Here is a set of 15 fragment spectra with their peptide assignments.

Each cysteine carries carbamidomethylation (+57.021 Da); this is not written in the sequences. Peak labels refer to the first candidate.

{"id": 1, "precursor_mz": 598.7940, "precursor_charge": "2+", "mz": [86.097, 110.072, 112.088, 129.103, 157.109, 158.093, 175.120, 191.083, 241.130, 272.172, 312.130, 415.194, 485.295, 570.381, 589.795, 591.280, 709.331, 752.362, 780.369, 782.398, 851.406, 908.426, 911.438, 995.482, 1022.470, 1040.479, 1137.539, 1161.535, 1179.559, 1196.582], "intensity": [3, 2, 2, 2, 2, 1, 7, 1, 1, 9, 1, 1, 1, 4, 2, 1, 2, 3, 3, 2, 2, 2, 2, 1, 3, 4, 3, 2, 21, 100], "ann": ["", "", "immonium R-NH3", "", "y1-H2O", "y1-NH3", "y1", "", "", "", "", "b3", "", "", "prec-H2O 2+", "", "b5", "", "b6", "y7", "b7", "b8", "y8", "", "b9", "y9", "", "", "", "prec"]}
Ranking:
- REEFFAAGNR (very high, 99%)
Modifications: none
Monoisotopic mass: 1195.5734 Da

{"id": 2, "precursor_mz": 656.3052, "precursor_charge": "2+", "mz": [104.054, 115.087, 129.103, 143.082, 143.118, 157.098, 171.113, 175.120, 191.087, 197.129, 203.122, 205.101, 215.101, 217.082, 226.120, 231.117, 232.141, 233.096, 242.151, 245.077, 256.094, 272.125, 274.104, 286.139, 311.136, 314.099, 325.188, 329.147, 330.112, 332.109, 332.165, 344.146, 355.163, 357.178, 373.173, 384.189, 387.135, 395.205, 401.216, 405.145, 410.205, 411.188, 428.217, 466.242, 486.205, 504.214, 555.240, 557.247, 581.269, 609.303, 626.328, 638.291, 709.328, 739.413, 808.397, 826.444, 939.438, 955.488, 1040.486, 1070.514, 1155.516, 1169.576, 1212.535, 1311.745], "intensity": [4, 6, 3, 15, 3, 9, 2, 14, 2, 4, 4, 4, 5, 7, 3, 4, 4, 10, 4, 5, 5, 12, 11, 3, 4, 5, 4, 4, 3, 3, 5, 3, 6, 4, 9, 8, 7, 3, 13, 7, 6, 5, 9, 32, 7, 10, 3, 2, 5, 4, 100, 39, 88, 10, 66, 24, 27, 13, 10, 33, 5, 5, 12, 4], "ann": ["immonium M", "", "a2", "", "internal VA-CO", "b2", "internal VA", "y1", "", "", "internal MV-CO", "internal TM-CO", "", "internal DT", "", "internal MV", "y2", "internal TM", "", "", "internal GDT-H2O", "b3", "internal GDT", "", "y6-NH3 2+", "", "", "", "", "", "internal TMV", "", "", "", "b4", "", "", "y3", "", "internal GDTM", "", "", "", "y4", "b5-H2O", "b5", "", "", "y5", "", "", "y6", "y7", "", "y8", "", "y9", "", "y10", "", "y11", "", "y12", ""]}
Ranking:
- VGDTMVAGDAYGR (very high, 99%)
Modifications: none
Monoisotopic mass: 1310.5925 Da

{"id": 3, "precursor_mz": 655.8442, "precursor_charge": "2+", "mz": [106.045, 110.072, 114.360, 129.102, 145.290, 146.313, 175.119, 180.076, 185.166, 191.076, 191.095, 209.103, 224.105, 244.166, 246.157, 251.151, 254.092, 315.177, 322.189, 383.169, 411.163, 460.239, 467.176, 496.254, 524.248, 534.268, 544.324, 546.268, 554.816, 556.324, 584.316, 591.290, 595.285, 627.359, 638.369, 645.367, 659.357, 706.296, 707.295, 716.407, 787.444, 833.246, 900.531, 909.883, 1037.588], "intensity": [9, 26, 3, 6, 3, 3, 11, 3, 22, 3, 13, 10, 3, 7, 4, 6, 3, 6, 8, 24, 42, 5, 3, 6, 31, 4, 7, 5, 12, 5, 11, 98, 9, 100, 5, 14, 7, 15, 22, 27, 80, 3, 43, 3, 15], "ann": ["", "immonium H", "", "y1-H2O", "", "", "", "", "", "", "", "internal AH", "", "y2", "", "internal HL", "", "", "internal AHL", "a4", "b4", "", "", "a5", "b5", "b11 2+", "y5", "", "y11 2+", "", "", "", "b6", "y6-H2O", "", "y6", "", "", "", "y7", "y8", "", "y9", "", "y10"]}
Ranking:
- SDAHLAATGSRPK (very high, 99%)
Modifications: none
Monoisotopic mass: 1309.6739 Da

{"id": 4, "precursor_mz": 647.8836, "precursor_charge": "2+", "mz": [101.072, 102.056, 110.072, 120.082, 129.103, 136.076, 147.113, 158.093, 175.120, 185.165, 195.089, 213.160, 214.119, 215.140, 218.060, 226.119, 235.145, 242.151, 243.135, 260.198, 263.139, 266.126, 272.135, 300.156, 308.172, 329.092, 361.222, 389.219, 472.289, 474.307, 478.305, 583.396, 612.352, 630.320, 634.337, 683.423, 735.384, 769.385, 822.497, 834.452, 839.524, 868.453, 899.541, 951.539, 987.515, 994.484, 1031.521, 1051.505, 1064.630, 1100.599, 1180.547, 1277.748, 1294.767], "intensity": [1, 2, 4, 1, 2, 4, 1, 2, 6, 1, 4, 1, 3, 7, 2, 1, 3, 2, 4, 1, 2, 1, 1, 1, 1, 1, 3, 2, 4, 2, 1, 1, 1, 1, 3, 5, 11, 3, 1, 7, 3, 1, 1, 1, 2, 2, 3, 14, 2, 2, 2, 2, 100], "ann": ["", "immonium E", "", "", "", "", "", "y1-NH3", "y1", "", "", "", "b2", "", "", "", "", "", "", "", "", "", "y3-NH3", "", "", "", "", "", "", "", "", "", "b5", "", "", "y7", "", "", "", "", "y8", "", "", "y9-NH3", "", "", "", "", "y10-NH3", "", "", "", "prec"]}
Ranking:
- VNLERPLALGGR (high, 90%)
Modifications: none
Monoisotopic mass: 1293.7517 Da

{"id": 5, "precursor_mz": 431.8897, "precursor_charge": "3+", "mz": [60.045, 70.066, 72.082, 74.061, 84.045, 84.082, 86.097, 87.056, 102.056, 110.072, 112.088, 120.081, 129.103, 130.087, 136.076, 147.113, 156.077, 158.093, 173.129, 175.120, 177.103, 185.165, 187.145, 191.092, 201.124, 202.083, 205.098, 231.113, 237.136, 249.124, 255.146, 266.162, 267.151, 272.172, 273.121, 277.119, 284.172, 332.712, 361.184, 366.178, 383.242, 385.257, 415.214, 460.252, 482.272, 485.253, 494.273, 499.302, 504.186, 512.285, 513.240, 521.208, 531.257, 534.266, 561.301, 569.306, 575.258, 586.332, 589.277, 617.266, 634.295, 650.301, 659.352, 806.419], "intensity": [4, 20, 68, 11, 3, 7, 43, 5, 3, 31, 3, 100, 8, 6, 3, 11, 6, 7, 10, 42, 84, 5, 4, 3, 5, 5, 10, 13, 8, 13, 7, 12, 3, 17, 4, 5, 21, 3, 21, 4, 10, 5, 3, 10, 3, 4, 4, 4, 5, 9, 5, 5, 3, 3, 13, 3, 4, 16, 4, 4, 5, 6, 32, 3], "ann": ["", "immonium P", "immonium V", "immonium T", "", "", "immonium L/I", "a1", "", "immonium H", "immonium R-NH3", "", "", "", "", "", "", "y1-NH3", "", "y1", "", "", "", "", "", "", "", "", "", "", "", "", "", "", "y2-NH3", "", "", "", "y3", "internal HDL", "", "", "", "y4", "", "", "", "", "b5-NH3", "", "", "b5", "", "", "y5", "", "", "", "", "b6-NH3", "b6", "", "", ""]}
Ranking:
- NGPHDLVTVADR (very high, 99%)
Modifications: none
Monoisotopic mass: 1292.6473 Da

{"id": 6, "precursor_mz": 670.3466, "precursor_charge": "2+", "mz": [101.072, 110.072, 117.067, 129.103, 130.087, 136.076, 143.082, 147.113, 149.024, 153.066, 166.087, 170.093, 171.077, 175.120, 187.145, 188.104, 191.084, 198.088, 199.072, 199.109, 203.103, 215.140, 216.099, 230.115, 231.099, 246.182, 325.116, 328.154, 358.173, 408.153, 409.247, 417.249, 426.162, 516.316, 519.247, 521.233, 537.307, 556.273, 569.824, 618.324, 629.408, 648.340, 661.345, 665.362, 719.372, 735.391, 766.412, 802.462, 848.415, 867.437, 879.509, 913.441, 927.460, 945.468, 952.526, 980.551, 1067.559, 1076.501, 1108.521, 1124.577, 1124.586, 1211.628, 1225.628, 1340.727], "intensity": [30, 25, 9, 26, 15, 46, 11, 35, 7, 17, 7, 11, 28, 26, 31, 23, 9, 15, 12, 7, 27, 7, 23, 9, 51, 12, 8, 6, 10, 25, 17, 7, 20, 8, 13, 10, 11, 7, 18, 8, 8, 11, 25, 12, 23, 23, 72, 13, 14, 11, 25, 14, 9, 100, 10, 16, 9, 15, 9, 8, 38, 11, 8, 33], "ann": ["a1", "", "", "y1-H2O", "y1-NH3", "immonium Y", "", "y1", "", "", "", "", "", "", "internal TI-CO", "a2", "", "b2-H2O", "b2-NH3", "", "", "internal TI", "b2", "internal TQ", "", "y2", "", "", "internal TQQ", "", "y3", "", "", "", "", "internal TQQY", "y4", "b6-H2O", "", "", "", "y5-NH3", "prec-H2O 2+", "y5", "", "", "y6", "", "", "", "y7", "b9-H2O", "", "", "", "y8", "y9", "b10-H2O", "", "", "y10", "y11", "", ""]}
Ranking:
- QSGSTITQQYVK (very high, 99%)
Modifications: none
Monoisotopic mass: 1338.6779 Da

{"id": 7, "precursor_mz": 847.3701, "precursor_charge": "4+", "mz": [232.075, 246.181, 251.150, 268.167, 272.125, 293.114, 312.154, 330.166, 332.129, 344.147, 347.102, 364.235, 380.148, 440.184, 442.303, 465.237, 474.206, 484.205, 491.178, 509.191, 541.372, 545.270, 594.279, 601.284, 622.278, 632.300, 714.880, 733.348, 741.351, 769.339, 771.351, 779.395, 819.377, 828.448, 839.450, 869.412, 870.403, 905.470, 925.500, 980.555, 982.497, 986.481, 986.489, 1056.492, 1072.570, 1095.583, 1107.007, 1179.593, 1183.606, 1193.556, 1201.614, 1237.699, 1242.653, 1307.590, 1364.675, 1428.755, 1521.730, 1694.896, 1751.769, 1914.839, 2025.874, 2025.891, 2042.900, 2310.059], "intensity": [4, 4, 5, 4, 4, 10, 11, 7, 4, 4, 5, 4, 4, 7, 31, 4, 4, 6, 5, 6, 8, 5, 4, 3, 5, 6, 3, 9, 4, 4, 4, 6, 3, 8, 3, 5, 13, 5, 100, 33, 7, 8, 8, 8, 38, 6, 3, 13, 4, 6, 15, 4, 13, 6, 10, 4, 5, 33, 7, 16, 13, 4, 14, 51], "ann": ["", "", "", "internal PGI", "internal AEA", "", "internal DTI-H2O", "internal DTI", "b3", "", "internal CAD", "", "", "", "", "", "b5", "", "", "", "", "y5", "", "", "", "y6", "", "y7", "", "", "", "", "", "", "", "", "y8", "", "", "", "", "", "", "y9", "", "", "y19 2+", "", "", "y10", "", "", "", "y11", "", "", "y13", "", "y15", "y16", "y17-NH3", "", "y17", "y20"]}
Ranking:
- MAEAAWACADPGIQYDDTINHWHTSPESGR (very high, 99%)
Modifications: only the fixed ones
Monoisotopic mass: 3385.4517 Da

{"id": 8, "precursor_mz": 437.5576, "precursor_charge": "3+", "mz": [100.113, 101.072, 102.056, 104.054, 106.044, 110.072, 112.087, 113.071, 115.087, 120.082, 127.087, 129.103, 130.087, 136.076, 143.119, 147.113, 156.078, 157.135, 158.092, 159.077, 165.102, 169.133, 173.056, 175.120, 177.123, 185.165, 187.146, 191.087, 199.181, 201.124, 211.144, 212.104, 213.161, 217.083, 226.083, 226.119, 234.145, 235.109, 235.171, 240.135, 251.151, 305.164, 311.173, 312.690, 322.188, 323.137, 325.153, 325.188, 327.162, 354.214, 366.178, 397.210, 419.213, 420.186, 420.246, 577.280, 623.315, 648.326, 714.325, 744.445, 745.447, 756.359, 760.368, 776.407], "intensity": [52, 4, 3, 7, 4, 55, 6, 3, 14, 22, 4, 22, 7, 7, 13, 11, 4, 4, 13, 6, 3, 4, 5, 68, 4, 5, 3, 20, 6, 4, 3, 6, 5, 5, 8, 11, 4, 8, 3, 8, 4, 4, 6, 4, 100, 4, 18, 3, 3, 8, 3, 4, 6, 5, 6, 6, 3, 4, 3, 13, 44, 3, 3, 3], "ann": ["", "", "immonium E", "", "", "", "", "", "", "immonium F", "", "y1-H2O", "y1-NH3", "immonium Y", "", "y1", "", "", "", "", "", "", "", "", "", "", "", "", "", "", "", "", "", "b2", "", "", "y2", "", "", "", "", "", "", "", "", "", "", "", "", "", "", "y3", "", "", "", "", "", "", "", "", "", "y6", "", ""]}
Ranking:
- SEKPLPFDYSK (high, 90%)
Modifications: none
Monoisotopic mass: 1309.6554 Da

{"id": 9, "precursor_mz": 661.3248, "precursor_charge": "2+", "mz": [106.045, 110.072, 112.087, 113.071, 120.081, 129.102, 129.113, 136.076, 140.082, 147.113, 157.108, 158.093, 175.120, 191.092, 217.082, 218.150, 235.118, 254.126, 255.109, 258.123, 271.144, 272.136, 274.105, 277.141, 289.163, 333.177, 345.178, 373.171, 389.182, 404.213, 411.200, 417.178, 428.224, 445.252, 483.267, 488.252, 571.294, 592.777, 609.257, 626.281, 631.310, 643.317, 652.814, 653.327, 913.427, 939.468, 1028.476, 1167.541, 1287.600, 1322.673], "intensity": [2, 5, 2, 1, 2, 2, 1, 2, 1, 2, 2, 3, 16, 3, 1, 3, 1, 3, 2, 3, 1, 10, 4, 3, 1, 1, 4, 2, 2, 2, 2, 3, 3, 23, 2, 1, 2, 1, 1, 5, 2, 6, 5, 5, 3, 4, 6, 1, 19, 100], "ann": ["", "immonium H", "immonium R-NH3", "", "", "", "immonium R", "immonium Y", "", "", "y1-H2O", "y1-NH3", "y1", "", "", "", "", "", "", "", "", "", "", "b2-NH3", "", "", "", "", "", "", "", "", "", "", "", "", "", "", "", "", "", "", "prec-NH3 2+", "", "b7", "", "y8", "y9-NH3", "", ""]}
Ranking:
- HRYEVNNAYR (high, 90%)
Modifications: none
Monoisotopic mass: 1320.6323 Da

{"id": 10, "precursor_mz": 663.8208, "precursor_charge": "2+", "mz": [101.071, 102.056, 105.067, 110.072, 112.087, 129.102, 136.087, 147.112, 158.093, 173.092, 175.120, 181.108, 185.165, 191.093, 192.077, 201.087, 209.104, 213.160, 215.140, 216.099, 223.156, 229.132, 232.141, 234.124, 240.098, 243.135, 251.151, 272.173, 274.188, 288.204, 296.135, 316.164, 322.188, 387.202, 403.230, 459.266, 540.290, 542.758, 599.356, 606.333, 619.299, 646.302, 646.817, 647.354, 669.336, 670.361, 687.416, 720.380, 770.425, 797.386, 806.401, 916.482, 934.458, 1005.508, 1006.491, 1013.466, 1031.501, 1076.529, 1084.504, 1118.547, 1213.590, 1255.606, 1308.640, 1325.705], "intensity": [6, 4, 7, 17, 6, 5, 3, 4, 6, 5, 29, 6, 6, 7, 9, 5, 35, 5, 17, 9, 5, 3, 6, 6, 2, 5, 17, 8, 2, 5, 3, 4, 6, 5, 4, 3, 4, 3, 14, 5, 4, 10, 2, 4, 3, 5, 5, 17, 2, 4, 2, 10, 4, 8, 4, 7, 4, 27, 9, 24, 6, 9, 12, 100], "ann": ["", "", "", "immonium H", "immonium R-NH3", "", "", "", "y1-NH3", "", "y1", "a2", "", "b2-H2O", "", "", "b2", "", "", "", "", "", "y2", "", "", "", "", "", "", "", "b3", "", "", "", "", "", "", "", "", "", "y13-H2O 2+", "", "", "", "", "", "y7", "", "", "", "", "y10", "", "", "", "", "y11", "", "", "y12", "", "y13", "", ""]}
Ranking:
- AHSDGGDVGVTVGR (very high, 99%)
Modifications: none
Monoisotopic mass: 1325.6324 Da

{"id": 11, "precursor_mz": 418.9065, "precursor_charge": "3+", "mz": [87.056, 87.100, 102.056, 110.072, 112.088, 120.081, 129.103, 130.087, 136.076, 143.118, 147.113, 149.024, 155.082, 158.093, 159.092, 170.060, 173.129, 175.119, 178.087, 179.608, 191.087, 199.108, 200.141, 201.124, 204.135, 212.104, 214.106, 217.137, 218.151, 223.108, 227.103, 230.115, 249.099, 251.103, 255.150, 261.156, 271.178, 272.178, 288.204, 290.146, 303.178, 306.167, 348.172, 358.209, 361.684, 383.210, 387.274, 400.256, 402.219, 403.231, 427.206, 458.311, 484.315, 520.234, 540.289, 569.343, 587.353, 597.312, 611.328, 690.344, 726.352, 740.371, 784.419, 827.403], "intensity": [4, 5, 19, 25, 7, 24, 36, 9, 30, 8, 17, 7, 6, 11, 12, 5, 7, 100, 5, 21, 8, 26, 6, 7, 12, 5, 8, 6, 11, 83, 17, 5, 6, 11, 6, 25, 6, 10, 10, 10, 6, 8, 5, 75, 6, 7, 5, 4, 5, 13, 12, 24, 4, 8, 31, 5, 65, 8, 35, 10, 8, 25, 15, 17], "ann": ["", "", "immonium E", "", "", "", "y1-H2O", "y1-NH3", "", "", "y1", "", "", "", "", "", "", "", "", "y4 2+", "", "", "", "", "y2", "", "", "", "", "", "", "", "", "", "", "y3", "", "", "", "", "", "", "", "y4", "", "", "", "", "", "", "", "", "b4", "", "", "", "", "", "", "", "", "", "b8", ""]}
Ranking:
- KLIEEGGGIPGGK (very high, 99%)
Modifications: none
Monoisotopic mass: 1253.6980 Da

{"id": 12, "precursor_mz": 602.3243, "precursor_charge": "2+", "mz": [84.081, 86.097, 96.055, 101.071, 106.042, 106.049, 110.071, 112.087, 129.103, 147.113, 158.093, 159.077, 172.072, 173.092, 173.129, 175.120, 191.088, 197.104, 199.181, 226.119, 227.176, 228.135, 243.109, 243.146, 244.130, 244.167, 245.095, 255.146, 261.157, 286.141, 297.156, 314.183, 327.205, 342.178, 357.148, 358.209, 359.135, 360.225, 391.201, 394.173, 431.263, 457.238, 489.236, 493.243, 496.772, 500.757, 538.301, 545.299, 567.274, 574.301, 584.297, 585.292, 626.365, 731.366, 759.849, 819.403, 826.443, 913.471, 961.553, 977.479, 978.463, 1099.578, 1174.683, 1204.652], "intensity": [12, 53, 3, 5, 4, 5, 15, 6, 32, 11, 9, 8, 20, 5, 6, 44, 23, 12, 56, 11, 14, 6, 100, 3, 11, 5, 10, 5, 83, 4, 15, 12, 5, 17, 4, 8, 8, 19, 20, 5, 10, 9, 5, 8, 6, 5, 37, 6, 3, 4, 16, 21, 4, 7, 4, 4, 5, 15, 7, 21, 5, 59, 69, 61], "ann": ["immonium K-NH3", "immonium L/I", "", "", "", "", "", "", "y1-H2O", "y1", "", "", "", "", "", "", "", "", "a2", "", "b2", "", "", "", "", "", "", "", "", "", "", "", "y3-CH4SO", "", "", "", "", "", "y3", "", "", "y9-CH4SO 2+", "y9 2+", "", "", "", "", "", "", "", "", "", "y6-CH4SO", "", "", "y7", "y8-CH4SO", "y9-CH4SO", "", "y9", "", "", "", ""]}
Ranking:
- LISAENGKPM(ox)K (high, 90%)
Modifications: oxidation on M10
Monoisotopic mass: 1202.6329 Da

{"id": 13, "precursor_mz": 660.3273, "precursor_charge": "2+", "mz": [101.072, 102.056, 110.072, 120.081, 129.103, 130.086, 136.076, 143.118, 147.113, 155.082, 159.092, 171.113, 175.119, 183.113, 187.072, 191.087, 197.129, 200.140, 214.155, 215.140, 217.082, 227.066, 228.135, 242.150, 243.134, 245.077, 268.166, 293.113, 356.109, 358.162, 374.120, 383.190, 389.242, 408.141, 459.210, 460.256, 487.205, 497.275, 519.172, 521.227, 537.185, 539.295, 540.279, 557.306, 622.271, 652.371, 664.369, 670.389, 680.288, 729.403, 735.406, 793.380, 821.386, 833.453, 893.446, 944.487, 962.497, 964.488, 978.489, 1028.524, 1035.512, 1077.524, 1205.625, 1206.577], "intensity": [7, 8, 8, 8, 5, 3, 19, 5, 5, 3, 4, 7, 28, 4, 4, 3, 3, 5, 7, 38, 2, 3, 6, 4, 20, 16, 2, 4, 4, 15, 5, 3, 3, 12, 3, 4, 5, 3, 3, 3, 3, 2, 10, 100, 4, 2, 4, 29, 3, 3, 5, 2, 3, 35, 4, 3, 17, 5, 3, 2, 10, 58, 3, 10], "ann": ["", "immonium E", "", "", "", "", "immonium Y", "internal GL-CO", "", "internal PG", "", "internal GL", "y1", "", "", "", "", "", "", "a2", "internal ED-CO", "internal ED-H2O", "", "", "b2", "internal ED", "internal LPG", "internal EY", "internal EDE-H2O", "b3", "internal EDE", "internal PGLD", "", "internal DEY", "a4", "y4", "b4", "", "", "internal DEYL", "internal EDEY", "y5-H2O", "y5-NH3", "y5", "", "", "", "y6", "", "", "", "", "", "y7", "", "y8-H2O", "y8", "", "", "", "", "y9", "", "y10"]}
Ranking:
- LEDEYLPGLDR (very high, 99%)
Modifications: none
Monoisotopic mass: 1318.6405 Da

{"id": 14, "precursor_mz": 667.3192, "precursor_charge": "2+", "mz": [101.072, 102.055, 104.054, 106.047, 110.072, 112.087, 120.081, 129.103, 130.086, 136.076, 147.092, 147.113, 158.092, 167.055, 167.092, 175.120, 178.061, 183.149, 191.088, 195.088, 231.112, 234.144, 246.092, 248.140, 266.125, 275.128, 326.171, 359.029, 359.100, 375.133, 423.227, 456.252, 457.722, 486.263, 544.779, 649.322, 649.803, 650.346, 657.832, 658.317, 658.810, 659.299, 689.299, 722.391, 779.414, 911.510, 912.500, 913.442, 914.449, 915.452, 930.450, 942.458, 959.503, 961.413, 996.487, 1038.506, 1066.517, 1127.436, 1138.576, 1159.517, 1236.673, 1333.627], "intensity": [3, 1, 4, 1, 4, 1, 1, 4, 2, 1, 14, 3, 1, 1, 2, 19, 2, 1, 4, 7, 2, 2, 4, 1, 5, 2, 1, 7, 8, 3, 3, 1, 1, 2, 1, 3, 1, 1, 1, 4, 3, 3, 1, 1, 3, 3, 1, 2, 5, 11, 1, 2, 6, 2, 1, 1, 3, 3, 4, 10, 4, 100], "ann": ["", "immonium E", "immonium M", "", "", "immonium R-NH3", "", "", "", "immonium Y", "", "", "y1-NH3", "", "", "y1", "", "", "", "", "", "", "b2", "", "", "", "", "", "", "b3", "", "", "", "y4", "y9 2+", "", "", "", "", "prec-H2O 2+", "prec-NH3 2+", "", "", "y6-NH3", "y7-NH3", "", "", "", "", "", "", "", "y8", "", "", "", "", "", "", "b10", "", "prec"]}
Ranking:
- MNEYGPRPVDR (high, 90%)
Modifications: none
Monoisotopic mass: 1332.6245 Da

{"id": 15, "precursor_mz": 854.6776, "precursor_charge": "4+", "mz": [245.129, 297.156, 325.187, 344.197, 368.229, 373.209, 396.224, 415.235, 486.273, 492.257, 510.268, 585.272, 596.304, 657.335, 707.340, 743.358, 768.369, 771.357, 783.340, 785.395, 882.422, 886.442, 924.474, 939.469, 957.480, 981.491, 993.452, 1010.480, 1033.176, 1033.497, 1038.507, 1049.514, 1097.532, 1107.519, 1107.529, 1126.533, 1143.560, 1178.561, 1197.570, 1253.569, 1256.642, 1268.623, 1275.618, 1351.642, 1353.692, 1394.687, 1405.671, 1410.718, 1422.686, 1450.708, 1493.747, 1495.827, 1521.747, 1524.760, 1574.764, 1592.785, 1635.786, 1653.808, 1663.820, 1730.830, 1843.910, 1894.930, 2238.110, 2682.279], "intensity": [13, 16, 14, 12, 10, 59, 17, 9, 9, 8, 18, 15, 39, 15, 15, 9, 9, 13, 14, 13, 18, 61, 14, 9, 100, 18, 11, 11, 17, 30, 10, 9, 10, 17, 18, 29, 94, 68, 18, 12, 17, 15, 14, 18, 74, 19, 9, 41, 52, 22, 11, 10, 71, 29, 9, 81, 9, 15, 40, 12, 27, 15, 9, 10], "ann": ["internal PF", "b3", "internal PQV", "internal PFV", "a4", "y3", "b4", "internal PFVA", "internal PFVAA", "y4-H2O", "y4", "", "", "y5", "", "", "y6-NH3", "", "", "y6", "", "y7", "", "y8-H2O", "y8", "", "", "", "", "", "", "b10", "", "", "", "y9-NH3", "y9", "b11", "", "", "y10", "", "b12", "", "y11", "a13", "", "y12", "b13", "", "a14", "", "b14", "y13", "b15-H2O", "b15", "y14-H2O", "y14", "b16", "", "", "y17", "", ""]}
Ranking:
- APQVTWATHGEPFVAAVENGPLWATQFHPEK (very high, 99%)
Modifications: none
Monoisotopic mass: 3414.6786 Da

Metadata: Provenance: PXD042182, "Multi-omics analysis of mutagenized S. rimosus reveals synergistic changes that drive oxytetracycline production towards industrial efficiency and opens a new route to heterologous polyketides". Sample: Streptomyces rimosus subsp. rimosus. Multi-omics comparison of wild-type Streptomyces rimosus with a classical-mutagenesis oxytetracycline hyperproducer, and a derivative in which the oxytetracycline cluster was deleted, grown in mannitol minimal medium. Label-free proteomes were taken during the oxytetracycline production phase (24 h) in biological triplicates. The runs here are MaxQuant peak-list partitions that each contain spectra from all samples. Enzymatic digestion was performed using trypsin. The instrument was Q Exactive HF. Multiply charged fragments may be listed at their singly charged m/z, since the data were charge-deconvoluted.